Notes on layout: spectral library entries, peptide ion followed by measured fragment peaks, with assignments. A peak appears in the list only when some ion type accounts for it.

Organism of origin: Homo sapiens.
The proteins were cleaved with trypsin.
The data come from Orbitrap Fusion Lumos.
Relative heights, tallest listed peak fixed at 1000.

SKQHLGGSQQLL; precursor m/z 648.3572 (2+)
mass_to_charge=101.072; abundance=249; id=imm(Q)
mass_to_charge=110.072; abundance=120; id=imm(H)
mass_to_charge=132.103; abundance=126; id=y1
mass_to_charge=216.100; abundance=63; id=SQ internal
mass_to_charge=216.135; abundance=131; id=b2
mass_to_charge=227.177; abundance=348; id=y2-H2O
mass_to_charge=242.151; abundance=69; id=QL internal
mass_to_charge=245.187; abundance=271; id=y2
mass_to_charge=355.236; abundance=153; id=y3-H2O
mass_to_charge=453.240; abundance=127; id=b9-H2O^2+
mass_to_charge=453.731; abundance=78; id=b9-NH3^2+
mass_to_charge=462.242; abundance=320; id=b9^2+
mass_to_charge=481.255; abundance=185; id=b4
mass_to_charge=517.264; abundance=155; id=b10-H2O^2+
mass_to_charge=517.758; abundance=388; id=b10-NH3^2+
mass_to_charge=526.271; abundance=1000; id=b10^2+
mass_to_charge=573.807; abundance=72; id=b11-H2O^2+
mass_to_charge=574.302; abundance=175; id=b11-NH3^2+
mass_to_charge=582.813; abundance=367; id=b11^2+
mass_to_charge=594.339; abundance=315; id=b5
mass_to_charge=639.852; abundance=86; id=precursor-NH3^2+
mass_to_charge=651.359; abundance=76; id=b6
mass_to_charge=795.416; abundance=114; id=b8
mass_to_charge=905.465; abundance=95; id=b9-H2O
mass_to_charge=923.474; abundance=362; id=b9
mass_to_charge=1034.511; abundance=89; id=b10-NH3
mass_to_charge=1051.534; abundance=487; id=b10
Estimated probability: 0.99

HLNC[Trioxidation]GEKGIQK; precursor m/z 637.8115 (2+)
mass_to_charge=101.072; abundance=182; id=imm(Q)
mass_to_charge=110.072; abundance=899; id=imm(H)
mass_to_charge=129.103; abundance=586; id=y1-H2O
mass_to_charge=130.087; abundance=203; id=y1-NH3
mass_to_charge=143.118; abundance=160; id=GI-CO internal
mass_to_charge=147.114; abundance=455; id=y1
mass_to_charge=171.113; abundance=153; id=GI internal
mass_to_charge=223.157; abundance=564; id=a2
mass_to_charge=251.152; abundance=887; id=b2
mass_to_charge=257.162; abundance=384; id=y2-H2O
mass_to_charge=258.146; abundance=588; id=y2-NH3
mass_to_charge=275.172; abundance=434; id=y2
mass_to_charge=299.172; abundance=63; id=GIQ internal
mass_to_charge=347.186; abundance=384; id=b3-H2O
mass_to_charge=348.171; abundance=109; id=b3-NH3
mass_to_charge=365.194; abundance=345; id=b3
mass_to_charge=388.258; abundance=131; id=y3
mass_to_charge=415.682; abundance=72; id=b7^2+
mass_to_charge=444.190; abundance=144; id=b8^2+
mass_to_charge=445.280; abundance=1000; id=y4
mass_to_charge=499.168; abundance=64; id=b4-NH3
mass_to_charge=516.188; abundance=153; id=b4
mass_to_charge=573.212; abundance=300; id=b5
mass_to_charge=573.373; abundance=527; id=y5
mass_to_charge=628.812; abundance=281; id=precursor-H2O^2+
mass_to_charge=629.301; abundance=479; id=precursor-NH3^2+
mass_to_charge=685.234; abundance=67; id=b6-NH3
mass_to_charge=702.255; abundance=610; id=b6
mass_to_charge=759.439; abundance=420; id=y7
mass_to_charge=830.352; abundance=118; id=b7
mass_to_charge=869.356; abundance=109; id=b8-H2O
mass_to_charge=887.372; abundance=403; id=b8
mass_to_charge=910.426; abundance=243; id=y8
mass_to_charge=972.467; abundance=217; id=a9
mass_to_charge=982.442; abundance=83; id=b9-H2O
mass_to_charge=1000.454; abundance=435; id=b9
mass_to_charge=1007.462; abundance=94; id=y9-NH3
mass_to_charge=1024.472; abundance=520; id=y9
mass_to_charge=1128.512; abundance=137; id=b10
mass_to_charge=1137.568; abundance=235; id=y10
Estimated probability: 0.90

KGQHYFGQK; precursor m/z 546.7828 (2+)
mass_to_charge=101.071; abundance=96; id=imm(Q)
mass_to_charge=101.107; abundance=59; id=a1
mass_to_charge=110.072; abundance=171; id=imm(H)
mass_to_charge=129.102; abundance=1000; id=y1-H2O
mass_to_charge=130.087; abundance=254; id=y1-NH3
mass_to_charge=136.076; abundance=56; id=imm(Y)
mass_to_charge=147.113; abundance=476; id=y1
mass_to_charge=186.087; abundance=65; id=GQ internal
mass_to_charge=186.124; abundance=74; id=b2
mass_to_charge=240.135; abundance=102; id=y4^2+
mass_to_charge=257.161; abundance=88; id=y2-H2O
mass_to_charge=258.144; abundance=130; id=y2-NH3
mass_to_charge=275.172; abundance=52; id=y2
mass_to_charge=296.171; abundance=92; id=b3-H2O
mass_to_charge=297.155; abundance=165; id=b3-NH3
mass_to_charge=301.130; abundance=76; id=HY internal
mass_to_charge=314.183; abundance=115; id=b3
mass_to_charge=315.165; abundance=62; id=y3-NH3
mass_to_charge=323.147; abundance=86; id=GQH internal
mass_to_charge=332.193; abundance=307; id=y3
mass_to_charge=381.191; abundance=61; id=b6^2+
mass_to_charge=390.195; abundance=72; id=y6^2+
mass_to_charge=409.701; abundance=120; id=b7^2+
mass_to_charge=423.247; abundance=86; id=a4
mass_to_charge=433.232; abundance=57; id=b4-H2O
mass_to_charge=434.216; abundance=86; id=b4-NH3
mass_to_charge=445.714; abundance=106; id=y7-NH3^2+
mass_to_charge=451.242; abundance=262; id=b4
mass_to_charge=465.217; abundance=131; id=b8-NH3^2+
mass_to_charge=473.731; abundance=147; id=b8^2+
mass_to_charge=479.262; abundance=365; id=y4
mass_to_charge=482.736; abundance=225; id=y8^2+
mass_to_charge=486.210; abundance=94; id=GQHY internal
mass_to_charge=537.779; abundance=180; id=precursor-H2O^2+
mass_to_charge=538.271; abundance=623; id=precursor-NH3^2+
mass_to_charge=586.310; abundance=65; id=a5
mass_to_charge=597.282; abundance=75; id=b5-NH3
mass_to_charge=614.305; abundance=223; id=b5
mass_to_charge=642.324; abundance=338; id=y5
mass_to_charge=733.379; abundance=81; id=a6
mass_to_charge=744.346; abundance=64; id=b6-NH3
mass_to_charge=761.373; abundance=240; id=b6
mass_to_charge=779.384; abundance=351; id=y6
mass_to_charge=801.368; abundance=56; id=b7-NH3
mass_to_charge=818.389; abundance=262; id=b7
mass_to_charge=890.421; abundance=66; id=y7-NH3
mass_to_charge=907.443; abundance=63; id=y7
mass_to_charge=918.453; abundance=50; id=a8
mass_to_charge=919.448; abundance=52; id=a8 iso1
mass_to_charge=929.431; abundance=118; id=b8-NH3
mass_to_charge=946.453; abundance=364; id=b8
mass_to_charge=964.464; abundance=600; id=y8
Estimated probability: 0.99

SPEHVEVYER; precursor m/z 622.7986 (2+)
mass_to_charge=102.054; abundance=57; id=imm(E)
mass_to_charge=110.072; abundance=178; id=imm(H)
mass_to_charge=136.075; abundance=32; id=imm(Y)
mass_to_charge=157.098; abundance=272; id=a2
mass_to_charge=158.092; abundance=24; id=y1-NH3
mass_to_charge=175.120; abundance=289; id=y1
mass_to_charge=185.093; abundance=232; id=b2
mass_to_charge=209.140; abundance=78; id=HV-CO internal
mass_to_charge=227.102; abundance=38; id=PE internal
mass_to_charge=237.136; abundance=128; id=HV internal
mass_to_charge=249.100; abundance=137; id=EH-H2O internal
mass_to_charge=267.110; abundance=187; id=EH internal
mass_to_charge=296.125; abundance=173; id=b3-H2O
mass_to_charge=304.164; abundance=48; id=y2
mass_to_charge=314.136; abundance=116; id=b3
mass_to_charge=348.169; abundance=52; id=y5^2+
mass_to_charge=364.165; abundance=73; id=PEH internal
mass_to_charge=366.178; abundance=69; id=EHV internal
mass_to_charge=423.201; abundance=189; id=a4
mass_to_charge=433.185; abundance=51; id=b4-H2O
mass_to_charge=450.197; abundance=44; id=y3-NH3
mass_to_charge=451.195; abundance=287; id=b4
mass_to_charge=466.237; abundance=909; id=y7^2+
mass_to_charge=467.227; abundance=169; id=y3
mass_to_charge=521.754; abundance=170; id=y8-H2O^2+
mass_to_charge=530.759; abundance=189; id=y8^2+
mass_to_charge=532.255; abundance=26; id=b5-H2O
mass_to_charge=550.266; abundance=212; id=b5
mass_to_charge=566.296; abundance=254; id=y4
mass_to_charge=570.275; abundance=36; id=y9-H2O^2+
mass_to_charge=579.285; abundance=403; id=y9^2+
mass_to_charge=613.792; abundance=162; id=precursor-H2O^2+
mass_to_charge=677.324; abundance=35; id=y5-H2O
mass_to_charge=679.308; abundance=94; id=b6
mass_to_charge=695.339; abundance=902; id=y5
mass_to_charge=778.375; abundance=89; id=b7
mass_to_charge=794.408; abundance=1000; id=y6
mass_to_charge=931.467; abundance=541; id=y7
mass_to_charge=1042.492; abundance=48; id=y8-H2O
mass_to_charge=1060.512; abundance=356; id=y8
mass_to_charge=1070.492; abundance=55; id=b9
Estimated probability: 0.99

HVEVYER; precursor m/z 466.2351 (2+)
mass_to_charge=102.055; abundance=36; id=imm(E)
mass_to_charge=110.072; abundance=942; id=imm(H)
mass_to_charge=112.087; abundance=32; id=imm(R-NH3)
mass_to_charge=136.076; abundance=96; id=imm(Y)
mass_to_charge=158.093; abundance=30; id=y1-NH3
mass_to_charge=175.120; abundance=284; id=y1
mass_to_charge=201.124; abundance=28; id=VE-CO internal
mass_to_charge=209.141; abundance=866; id=a2
mass_to_charge=229.119; abundance=42; id=VE internal
mass_to_charge=237.136; abundance=486; id=b2
mass_to_charge=287.136; abundance=37; id=y2-NH3
mass_to_charge=293.114; abundance=43; id=YE internal
mass_to_charge=304.164; abundance=35; id=y2
mass_to_charge=328.187; abundance=20; id=VEV internal
mass_to_charge=348.169; abundance=83; id=y5^2+
mass_to_charge=366.178; abundance=46; id=b3
mass_to_charge=450.201; abundance=64; id=y3-NH3
mass_to_charge=457.236; abundance=35; id=precursor-H2O^2+
mass_to_charge=566.298; abundance=170; id=y4
mass_to_charge=628.314; abundance=19; id=b5
mass_to_charge=677.331; abundance=83; id=y5-H2O
mass_to_charge=695.338; abundance=1000; id=y5
mass_to_charge=757.357; abundance=19; id=b6
mass_to_charge=794.407; abundance=642; id=y6
Estimated probability: 0.95